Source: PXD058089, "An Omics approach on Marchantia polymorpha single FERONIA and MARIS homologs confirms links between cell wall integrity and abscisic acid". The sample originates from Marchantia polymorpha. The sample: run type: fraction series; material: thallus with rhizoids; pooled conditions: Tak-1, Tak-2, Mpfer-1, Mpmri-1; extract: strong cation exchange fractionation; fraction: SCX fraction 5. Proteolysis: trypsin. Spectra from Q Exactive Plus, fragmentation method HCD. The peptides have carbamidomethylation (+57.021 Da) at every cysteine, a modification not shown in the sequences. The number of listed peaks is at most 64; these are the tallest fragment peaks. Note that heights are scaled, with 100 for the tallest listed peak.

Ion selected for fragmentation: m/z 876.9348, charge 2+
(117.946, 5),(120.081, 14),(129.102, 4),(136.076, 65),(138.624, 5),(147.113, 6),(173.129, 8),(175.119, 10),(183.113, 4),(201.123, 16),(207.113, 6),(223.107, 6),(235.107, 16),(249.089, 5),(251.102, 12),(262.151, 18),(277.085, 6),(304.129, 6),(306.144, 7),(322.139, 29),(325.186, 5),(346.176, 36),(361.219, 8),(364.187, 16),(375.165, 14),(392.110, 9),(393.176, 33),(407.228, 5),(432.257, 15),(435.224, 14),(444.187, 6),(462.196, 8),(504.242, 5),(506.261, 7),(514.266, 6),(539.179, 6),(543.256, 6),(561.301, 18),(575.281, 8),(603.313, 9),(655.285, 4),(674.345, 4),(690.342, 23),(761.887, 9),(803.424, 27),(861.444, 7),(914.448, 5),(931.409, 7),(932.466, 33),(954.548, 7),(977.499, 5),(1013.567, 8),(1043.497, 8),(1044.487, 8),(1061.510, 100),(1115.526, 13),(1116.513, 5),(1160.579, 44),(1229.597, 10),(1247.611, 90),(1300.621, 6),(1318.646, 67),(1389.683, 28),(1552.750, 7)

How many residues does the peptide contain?
Residue count: 16.

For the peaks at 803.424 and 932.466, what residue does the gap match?
The gap comes to 129.042. The residue that fits is glutamate (E), residue mass 129.043.

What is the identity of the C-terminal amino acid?
Arginine (R)

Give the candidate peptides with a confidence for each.
ISYAASVEELEEAVSR
Chance of being right: 99%

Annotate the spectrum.
136.08 immonium Y; 173.13 a2; 175.12 y1; 183.11 b2-H2O; 201.12 b2; 207.11 int(YA-CO); 223.11 int(SY-CO); 235.11 int(YA); 251.10 int(SY); 262.15 y2; 304.13 int(SYA-H2O); 306.14 int(YAA); 322.14 int(SYA); 346.18 b3-H2O; 361.22 y3; 364.19 b3; 393.18 int(SYAA); 407.23 a4; 432.26 y4; 435.22 b4; 506.26 b5; 561.30 y5; 575.28 b6-H2O; 674.35 b7-H2O; 690.34 y6; 803.42 y7; 932.47 y8; 1043.50 y9-H2O; 1044.49 y9-NH3; 1061.51 y9; 1160.58 y10; 1229.60 y11-H2O; 1247.61 y11; 1318.65 y12; 1389.68 y13; 1552.75 y14

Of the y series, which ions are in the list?
y1, y2, y3, y4, y5, y6, y7, y8, y9, y10, y11, y12, y13 and y14.